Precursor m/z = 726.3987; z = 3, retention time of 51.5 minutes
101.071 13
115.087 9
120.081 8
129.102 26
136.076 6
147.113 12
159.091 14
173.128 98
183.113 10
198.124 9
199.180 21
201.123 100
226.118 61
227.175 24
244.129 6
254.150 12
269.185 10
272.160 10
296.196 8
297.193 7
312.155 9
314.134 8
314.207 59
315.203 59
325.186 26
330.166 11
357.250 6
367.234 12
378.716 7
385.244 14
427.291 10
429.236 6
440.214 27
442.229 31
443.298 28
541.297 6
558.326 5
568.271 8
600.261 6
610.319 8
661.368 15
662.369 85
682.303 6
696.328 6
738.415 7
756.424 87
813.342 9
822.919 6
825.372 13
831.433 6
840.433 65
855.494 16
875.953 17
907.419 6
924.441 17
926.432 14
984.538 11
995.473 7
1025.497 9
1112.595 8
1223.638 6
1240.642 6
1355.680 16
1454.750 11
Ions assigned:
147.113,y1 +K
315.203,y3 +PA
443.298,y4 +K
558.326,y5 +D
756.424,y7 +PT
378.716,y7 2+
855.494,y8 +V
984.538,y9 +E
1112.595,y10 +Q
1240.642,y11 +Q
1355.680,y12 +D
1454.750,y13 +V
840.433,y15 2+ +PQ
875.953,y16 2+ +A
201.123,b2 +SL
314.207,b3 +I
427.291,b4 +L
129.102,y1-H2O
297.193,y3-H2O
541.297,y5-NH3
738.415,y7-H2O
1223.638,y11-NH3
831.433,y15-H2O 2+
183.113,b2-H2O
296.196,b3-H2O
173.128,a2
198.124,internal PQ-CO
199.180,internal LI-CO
226.118,internal PQ
227.175,internal LI
244.129,internal DK
314.134,internal PTD
325.186,internal PQV
440.214,internal PQVD
442.229,internal PTDK
568.271,internal PQVDQ
610.319,internal PTDKPA
696.328,internal PQVDQQ
101.071,imm Q
Candidate: SLILAPQVDQQEVPTDKPAK
Estimated probability: 0.99
Modified residues: none
Formula: C96H161N25O32
Calculated mass: 2176.1739 Da
Bond coverage: 15 of 19
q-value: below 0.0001
Order not fixed by the main ion series: S1-L2, P6-Q7, P14-T15, P18-A19

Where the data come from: The sample originates from Drosophila melanogaster. The digestion used trypsin. Mass spectrometer Q Exactive, fragmentation HCD.